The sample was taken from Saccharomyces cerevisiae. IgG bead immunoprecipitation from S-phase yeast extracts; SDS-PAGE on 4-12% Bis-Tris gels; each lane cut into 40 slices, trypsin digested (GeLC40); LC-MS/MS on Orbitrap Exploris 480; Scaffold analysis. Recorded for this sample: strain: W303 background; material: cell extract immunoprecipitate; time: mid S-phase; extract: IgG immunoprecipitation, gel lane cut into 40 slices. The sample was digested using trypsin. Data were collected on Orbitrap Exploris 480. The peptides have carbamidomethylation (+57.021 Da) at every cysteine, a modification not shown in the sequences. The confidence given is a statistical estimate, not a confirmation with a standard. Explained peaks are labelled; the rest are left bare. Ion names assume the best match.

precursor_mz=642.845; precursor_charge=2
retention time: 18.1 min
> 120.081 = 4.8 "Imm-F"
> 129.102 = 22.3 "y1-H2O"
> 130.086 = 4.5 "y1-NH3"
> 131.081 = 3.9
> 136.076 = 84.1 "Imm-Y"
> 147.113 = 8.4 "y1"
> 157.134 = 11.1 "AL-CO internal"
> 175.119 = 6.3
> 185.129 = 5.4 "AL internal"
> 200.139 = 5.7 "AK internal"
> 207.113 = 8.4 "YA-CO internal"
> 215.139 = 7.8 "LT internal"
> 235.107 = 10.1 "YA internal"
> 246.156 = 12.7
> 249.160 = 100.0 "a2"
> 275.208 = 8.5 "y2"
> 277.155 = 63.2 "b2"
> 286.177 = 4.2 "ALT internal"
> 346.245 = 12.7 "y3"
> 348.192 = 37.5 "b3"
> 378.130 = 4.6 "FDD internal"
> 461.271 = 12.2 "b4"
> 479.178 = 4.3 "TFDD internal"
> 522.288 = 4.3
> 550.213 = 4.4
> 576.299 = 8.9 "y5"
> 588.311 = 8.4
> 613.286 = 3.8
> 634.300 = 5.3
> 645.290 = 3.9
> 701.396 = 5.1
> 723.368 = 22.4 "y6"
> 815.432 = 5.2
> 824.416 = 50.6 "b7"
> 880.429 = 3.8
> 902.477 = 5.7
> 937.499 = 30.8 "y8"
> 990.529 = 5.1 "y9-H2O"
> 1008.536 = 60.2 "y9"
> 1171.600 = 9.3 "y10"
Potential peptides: {"LYALTFDDAKK": "almost certain"}
Modified residues: none
Calculated monoisotopic mass: 1283.6762 Da
Cleavages seen: 10 of 10
From protein: NET1-associated nuclear protein 1 (NAN1, Q02931)
Measured neutral mass: 1283.675 Da